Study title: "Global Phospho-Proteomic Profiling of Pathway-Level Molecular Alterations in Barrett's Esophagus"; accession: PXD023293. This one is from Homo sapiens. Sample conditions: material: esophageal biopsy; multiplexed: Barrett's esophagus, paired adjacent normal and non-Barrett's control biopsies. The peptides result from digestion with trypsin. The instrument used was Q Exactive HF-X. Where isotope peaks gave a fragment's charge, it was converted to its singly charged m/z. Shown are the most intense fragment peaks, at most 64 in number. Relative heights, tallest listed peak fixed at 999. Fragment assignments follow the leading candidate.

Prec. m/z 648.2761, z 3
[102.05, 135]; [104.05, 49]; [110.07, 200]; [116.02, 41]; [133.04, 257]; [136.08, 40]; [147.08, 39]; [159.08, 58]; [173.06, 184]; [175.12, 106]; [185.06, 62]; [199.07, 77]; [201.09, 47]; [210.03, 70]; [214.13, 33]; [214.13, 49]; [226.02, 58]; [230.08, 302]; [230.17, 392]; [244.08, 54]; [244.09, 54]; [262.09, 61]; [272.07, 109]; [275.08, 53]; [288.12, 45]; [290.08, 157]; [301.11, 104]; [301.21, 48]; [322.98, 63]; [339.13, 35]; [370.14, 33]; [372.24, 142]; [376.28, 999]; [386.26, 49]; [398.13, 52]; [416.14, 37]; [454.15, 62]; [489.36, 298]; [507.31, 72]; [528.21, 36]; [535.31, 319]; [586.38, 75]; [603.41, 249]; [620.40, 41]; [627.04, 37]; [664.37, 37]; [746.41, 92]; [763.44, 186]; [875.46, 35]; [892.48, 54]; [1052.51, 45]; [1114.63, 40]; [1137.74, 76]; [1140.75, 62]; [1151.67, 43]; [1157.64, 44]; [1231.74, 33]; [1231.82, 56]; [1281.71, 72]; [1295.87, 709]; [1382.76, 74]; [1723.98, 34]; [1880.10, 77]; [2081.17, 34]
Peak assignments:
| m/z | ion |
|---|---|
| 376.28 | y1 +K(tmt) |
| 489.36 | y2 +I |
| 603.41 | y3 +N |
| 763.44 | y4 +C(cam) |
| 892.48 | y5 +E |
| 1052.51 | y6 +C(cam) |
| 173.06 | b2 +DG |
| 230.08 | b3 +G |
| 301.11 | b4 +A |
| 416.14 | b5 +D |
| 586.38 | y3-NH3 |
| 746.41 | y4-NH3 |
| 875.46 | y5-NH3 |
| 398.13 | b5-H2O |
| 244.09 | internal GAD |
| 288.12 | internal SAE |
| 102.05 | imm E |
| 104.05 | imm M |
| 133.04 | imm C(cam) |
| 230.17 | intact tag |
Proposed peptide: DGGADGMSAEC(cam)EC(cam)NIK(tmt)
Match confidence: 0.99
PTMs: carbamidomethylation on C11, carbamidomethylation on C13 and a TMT 6/10/11-plex tag on K16 | Elemental formula: C72[13C]4H124N21[15N]O31S3 | Mass error: -0.2 ppm | Explained intensity: 50% | Cleavages seen: 10 of 15 | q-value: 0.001 | Source protein: Desmoglein-1 (DSG1, Q02413) | Protein positions: 243-258